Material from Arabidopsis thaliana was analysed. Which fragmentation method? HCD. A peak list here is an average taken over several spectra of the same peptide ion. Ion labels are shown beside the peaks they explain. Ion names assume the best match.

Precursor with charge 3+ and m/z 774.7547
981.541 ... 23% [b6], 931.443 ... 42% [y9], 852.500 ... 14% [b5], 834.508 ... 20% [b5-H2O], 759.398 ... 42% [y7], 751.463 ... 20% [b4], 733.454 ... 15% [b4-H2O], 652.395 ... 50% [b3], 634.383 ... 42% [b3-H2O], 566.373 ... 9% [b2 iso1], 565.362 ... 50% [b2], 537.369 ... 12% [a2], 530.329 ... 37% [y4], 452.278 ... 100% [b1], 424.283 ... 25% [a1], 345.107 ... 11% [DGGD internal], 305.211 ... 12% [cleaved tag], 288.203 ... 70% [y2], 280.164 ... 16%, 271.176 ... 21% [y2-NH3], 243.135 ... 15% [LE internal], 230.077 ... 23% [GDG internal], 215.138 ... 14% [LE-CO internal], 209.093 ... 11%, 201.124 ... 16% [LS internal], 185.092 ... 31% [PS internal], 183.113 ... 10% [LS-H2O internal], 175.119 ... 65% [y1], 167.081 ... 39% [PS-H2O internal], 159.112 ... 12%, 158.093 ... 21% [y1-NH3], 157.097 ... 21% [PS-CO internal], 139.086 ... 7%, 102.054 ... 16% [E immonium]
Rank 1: [iTRAQ8plex]-FLSVTEPSLLGDGGDLEIR
Est. probability: 99%
Modified residues: an iTRAQ 8-plex tag on the N-terminus | Explained intensity: 95% | Backbone bonds with an ion: 11 of 18